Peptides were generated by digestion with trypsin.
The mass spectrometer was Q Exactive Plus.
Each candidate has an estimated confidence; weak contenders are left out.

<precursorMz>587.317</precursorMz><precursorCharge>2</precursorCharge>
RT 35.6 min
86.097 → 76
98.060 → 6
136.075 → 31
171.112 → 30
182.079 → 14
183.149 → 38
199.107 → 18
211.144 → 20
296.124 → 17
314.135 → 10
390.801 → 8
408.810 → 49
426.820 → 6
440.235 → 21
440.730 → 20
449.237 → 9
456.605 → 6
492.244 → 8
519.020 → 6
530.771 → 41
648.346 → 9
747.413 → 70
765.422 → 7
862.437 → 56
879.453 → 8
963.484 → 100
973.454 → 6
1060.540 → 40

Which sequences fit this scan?
LPTDVRPVNY
Conf.: very strong
Lower-ranked matches: none found

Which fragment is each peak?
y8 = 963.484 | L/I immonium = 86.097 | y6 = 747.413 | y7 = 862.437 | y9++ = 530.771 | y9 = 1060.540 | a2 = 183.149 | Y immonium = 136.075 | PT-CO internal = 171.112 | b2 = 211.144 | PT internal = 199.107 | y2 = 296.124 | y1 = 182.079 | PTD internal = 314.135 | y5 = 648.346 | y4 = 492.244

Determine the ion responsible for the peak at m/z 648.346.
The peak at m/z 648.346 is assigned to y5, which represents the last 5 residues (RPVNY), charge 1+.